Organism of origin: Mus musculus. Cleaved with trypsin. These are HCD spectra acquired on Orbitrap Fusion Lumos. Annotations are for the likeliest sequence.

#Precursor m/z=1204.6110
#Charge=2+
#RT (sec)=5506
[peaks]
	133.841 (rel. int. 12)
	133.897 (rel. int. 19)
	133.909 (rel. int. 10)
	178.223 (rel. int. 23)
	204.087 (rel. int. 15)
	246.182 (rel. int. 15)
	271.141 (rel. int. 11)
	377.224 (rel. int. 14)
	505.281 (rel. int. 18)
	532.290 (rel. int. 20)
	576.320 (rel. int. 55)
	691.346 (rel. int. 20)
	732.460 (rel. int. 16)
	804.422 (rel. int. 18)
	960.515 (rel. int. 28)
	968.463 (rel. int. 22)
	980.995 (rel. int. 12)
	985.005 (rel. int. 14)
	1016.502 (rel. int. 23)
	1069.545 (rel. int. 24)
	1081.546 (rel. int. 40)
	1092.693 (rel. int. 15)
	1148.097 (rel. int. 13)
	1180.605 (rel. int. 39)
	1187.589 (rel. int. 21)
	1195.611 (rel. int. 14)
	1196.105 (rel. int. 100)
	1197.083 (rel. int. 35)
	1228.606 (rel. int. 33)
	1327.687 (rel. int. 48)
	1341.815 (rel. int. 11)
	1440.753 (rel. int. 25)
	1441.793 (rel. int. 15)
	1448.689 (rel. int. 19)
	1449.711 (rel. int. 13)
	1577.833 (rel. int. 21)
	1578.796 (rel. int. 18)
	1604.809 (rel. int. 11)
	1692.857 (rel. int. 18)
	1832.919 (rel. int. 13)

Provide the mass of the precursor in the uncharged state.
2407.207 Da, calculated as (m/z − 1.00728) × 2.

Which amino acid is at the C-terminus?
K (lysine).

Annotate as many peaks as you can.
246.182: y(2) +VK; 377.224: y(3) +M; 505.281: y(5) +GA; 576.320: y(6) +A; 691.346: y(7) +D; 804.422: y(8) +L; 960.515: y(10) +GV; 1180.605: y(12) +GY; 1327.687: y(13) +F; 1440.753: y(14) +L; 1577.833: y(15) +H; 1069.545: y(20)^2; 271.141: b(3) +NGV; 968.463: b(9); 1081.546: b(10) +L; 1228.606: b(11) +F; 1448.689: b(13) +GY; 1604.809: b(15) +GV; 1832.919: b(17) +LD; 980.995: b(19)^2 +AG; 1016.502: b(20)^2 +A; 1195.611: p-H2O^2; 1196.105: p-NH3^2

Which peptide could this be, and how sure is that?
NGVGLEFNHLFGYGVLDAGAMVK
Chance of being right: 0.99

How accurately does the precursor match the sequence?
Computed m/z 1204.6070, giving +3.3 ppm error.

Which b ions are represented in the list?
b3, b9, b10, b11, b13, b15, b17, b19 and b20.

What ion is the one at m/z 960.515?
m/z 960.515 is due to y(10), that is, the last 10 residues (GVLDAGAMVK), charge 1+.